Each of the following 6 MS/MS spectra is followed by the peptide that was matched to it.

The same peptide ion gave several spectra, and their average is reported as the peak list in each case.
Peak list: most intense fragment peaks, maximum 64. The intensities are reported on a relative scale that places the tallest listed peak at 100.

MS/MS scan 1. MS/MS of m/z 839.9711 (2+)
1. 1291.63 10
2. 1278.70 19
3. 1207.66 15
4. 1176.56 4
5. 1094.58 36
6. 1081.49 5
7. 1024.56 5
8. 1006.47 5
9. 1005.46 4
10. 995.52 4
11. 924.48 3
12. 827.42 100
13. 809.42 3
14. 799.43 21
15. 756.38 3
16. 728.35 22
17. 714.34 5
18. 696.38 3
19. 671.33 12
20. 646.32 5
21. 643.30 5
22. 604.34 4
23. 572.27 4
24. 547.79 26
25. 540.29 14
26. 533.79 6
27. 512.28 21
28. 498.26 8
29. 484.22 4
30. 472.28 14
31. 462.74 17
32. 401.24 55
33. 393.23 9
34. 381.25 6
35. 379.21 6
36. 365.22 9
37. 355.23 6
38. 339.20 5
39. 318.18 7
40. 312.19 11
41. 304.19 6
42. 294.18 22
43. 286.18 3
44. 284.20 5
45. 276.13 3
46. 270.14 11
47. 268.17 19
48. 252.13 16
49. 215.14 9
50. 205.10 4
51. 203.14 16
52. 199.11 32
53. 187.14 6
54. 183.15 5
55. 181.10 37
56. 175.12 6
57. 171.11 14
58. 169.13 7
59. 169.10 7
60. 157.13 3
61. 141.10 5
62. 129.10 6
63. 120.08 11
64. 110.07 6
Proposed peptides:
- ALAHFMGVPVAIAPTIA	0.99
Protein match: Glycerol dehydrogenase (gldA, P0A9S5) | Position in protein: 102-118
Annotated peaks: 110.07 = imm(H); 120.08 = imm(F); 141.10 = int AP-CO; 157.13 = a2; 169.10 = int AP; 171.11 = int VA; 181.10 = int PT-H2O; 187.14 = int TI-CO; 199.11 = int PT; 203.14 = y2; 215.14 = int TI; 252.13 = int APT-H2O; 268.17 = int PVA; 270.14 = int APT; 284.20 = int VAI; 286.18 = y3-H2O; 294.18 = int PTI-H2O; 304.19 = y3; 312.19 = int PTI; 355.23 = int VAIA; 381.25 = int PVAI; 393.23 = b4; 401.24 = y4; 462.74 = b9++; 472.28 = y5; 512.28 = b10++; 540.29 = b5; 547.79 = b11++; 604.34 = b12++; 671.33 = b6; 728.35 = b7; 799.43 = a8; 809.42 = b8-H2O; 827.42 = b8; 924.48 = b9; 1094.58 = b11; 1207.66 = b12; 1278.70 = b13

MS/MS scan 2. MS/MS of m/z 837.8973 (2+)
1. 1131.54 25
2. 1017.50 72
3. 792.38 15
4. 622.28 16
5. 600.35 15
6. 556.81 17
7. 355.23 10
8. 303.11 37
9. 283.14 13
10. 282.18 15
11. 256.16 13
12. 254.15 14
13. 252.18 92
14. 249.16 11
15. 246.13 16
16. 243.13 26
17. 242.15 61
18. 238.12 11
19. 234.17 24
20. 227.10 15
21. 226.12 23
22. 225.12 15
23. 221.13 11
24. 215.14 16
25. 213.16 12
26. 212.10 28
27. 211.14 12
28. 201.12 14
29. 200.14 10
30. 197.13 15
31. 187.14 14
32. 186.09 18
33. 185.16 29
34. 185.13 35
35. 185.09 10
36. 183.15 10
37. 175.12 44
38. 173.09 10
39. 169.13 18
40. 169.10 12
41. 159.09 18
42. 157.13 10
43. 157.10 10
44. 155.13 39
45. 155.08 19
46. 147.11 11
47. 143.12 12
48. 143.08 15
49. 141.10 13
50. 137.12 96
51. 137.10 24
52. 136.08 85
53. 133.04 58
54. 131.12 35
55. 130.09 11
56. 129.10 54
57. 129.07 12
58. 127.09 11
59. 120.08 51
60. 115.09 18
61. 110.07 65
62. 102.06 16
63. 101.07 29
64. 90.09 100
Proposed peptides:
- AAC[Carbamidomethyl]LQNPQGILC[Carbamidomethyl]CAR	0.90
Protein match: tRNA 2-selenouridine synthase (selU, P33667) | Position in protein: 85-99
Annotated peaks: 101.07 = imm(Q); 115.09 = a2; 133.04 = imm(C(cam)); 143.08 = b2; 175.12 = y1; 303.11 = b3; 622.28 = y5; 792.38 = y7; 1017.50 = y9; 1131.54 = y10

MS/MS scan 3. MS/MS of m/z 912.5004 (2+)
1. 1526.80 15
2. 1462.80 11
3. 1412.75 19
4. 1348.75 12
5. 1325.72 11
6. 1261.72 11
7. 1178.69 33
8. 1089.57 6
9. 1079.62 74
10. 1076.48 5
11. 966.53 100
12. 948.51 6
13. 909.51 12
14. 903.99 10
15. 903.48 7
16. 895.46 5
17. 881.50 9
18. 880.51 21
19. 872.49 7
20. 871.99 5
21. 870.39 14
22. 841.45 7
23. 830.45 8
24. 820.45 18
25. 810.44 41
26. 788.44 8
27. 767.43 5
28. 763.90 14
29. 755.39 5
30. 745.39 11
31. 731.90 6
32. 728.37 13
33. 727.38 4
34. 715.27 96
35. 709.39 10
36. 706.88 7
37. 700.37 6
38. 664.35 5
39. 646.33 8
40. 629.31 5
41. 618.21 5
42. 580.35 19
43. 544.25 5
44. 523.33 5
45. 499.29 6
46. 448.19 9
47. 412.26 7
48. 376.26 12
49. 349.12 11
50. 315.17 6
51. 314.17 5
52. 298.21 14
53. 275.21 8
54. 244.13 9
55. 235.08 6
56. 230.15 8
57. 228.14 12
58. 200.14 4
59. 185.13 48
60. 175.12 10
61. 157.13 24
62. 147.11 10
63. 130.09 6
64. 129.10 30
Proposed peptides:
- ALLNSM[Oxidation]VIGVTEGFTKK	0.99
Protein match: Large ribosomal subunit protein uL6 (rplF, P0AG55) | Position in protein: 70-86
Annotated peaks: 129.10 = y1-H2O; 130.09 = y1-NH3; 147.11 = y1; 157.13 = a2; 185.13 = b2; 200.14 = int LN-CO; 228.14 = int LN; 230.15 = int TK; 235.08 = int SM[Oxidation]; 275.21 = y2; 298.21 = b3; 315.17 = int LNS; 349.12 = int NSM[Oxidation]; 376.26 = y3; 412.26 = b4; 448.19 = int NSM[Oxidation]V; 499.29 = b5; 523.33 = y4; 580.35 = y5; 646.33 = b6; 706.88 = y13++; 709.39 = y6; 727.38 = b7-H2O; 728.37 = b7-NH3; 731.90 = y14-CH4SO++; 745.39 = b7; 755.39 = y14-NH3++; 763.90 = y14++; 788.44 = y15-CH4SO++; 810.44 = y7; 820.45 = y15++; 830.45 = b16-H2O++; 841.45 = b8-NH3; 880.51 = prec-CH4SO++; 903.99 = prec-NH3++; 909.51 = y8; 948.51 = y9-H2O; 966.53 = y9; 1079.62 = y10; 1178.69 = y11; 1261.72 = y12-CH4SO; 1325.72 = y12; 1348.75 = y13-CH4SO; 1412.75 = y13; 1462.80 = y14-CH4SO; 1526.80 = y14

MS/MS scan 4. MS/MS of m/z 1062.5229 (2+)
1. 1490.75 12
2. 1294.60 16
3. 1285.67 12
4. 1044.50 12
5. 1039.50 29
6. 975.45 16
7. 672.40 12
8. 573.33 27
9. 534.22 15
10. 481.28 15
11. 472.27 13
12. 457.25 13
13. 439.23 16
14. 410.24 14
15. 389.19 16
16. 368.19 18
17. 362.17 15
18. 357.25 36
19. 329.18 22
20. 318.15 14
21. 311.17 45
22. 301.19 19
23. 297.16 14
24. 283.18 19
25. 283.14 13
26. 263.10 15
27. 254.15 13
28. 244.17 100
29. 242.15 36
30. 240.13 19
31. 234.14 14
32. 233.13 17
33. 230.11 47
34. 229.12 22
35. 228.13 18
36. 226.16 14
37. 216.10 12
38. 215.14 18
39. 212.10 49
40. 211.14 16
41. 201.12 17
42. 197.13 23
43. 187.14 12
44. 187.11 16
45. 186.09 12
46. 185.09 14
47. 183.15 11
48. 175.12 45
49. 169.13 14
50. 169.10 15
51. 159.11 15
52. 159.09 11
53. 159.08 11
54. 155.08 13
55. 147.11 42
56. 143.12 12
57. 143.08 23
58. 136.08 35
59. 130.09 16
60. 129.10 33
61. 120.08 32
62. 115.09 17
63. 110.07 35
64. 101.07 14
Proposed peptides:
- AASVAGLM[Oxidation]ITTEC[Carbamidomethyl]MVTDLPK	0.98
Protein match: Chaperonin GroEL (groEL, P0A6F5) | Position in protein: 507-526
Annotated peaks: 115.09 = a2; 129.10 = y1-H2O; 130.09 = y1-NH3; 143.08 = b2; 147.11 = y1; 212.10 = b3-H2O; 226.16 = y2-H2O; 228.13 = int VAG; 230.11 = b3; 242.15 = int AGL; 244.17 = y2; 301.19 = a4; 311.17 = b4-H2O; 318.15 = int GLM[Oxidation]; 329.18 = b4; 357.25 = y3; 362.17 = int M[Oxidation]IT; 389.19 = int AGLM[Oxidation]; 439.23 = b6-H2O; 457.25 = b6; 472.27 = y4; 573.33 = y5; 672.40 = y6; 1294.60 = y11

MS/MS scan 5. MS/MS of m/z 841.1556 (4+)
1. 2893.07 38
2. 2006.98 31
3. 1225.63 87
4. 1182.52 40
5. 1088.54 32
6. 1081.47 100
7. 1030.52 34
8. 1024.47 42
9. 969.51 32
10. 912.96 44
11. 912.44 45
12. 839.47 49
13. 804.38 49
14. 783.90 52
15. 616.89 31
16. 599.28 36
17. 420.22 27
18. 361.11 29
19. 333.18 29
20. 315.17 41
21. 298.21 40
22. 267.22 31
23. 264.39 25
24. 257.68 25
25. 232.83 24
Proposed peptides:
- ALLAYVDRDHAPLMQEIN[Deamidated]QTGGYNDEIEGK	0.85
- another sequence or form	0.15
Protein match: ATP synthase subunit alpha (atpA, P0ABB0) | Position in protein: 470-499
Annotated peaks: 298.21 = b3; 315.17 = y3-H2O; 333.18 = y3; 599.28 = int PLMQE; 783.90 = b14++; 804.38 = y7; 912.44 = b16++; 912.96 = b16++ isotope; 1024.47 = y9; 1081.47 = y10; 1182.52 = y11; 1225.63 = b11

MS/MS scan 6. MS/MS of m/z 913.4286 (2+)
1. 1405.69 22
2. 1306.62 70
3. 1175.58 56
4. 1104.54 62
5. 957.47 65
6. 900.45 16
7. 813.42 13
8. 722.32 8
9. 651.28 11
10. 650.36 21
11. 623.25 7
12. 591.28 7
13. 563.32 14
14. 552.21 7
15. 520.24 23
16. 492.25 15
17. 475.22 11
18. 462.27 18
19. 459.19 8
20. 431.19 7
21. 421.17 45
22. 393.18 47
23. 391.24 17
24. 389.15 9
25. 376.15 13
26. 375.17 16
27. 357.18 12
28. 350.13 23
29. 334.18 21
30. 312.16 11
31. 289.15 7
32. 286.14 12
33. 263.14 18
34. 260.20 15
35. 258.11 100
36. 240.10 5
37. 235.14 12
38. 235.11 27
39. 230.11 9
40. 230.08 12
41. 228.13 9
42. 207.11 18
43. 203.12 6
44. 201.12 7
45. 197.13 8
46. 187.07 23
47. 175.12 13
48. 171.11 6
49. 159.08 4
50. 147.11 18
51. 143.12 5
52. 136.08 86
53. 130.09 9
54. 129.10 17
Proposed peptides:
- ADAYVMAFGSYSTAMLK	0.99
Protein match: D-amino acid dehydrogenase (dadA, P0A6J5) | Position in protein: 246-262
Annotated peaks: 129.10 = y1-H2O; 130.09 = y1-NH3; 136.08 = imm(Y); 147.11 = y1; 159.08 = a2; 187.07 = b2; 207.11 = int AY-CO; 230.11 = a3; 235.11 = int AY; 235.14 = int YV-CO; 240.10 = b3-H2O; 258.11 = b3; 260.20 = y2; 263.14 = int YV; 334.18 = int AYV; 350.13 = int DAY; 391.24 = y3; 393.18 = a4; 421.17 = b4; 462.27 = y4; 492.25 = a5; 520.24 = b5; 563.32 = y5; 650.36 = y6; 651.28 = b6; 722.32 = b7; 813.42 = y7; 900.45 = y8; 957.47 = y9; 1104.54 = y10; 1175.58 = y11; 1306.62 = y12; 1405.69 = y13

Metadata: Organism: Escherichia coli. Ions fragmented via HCD.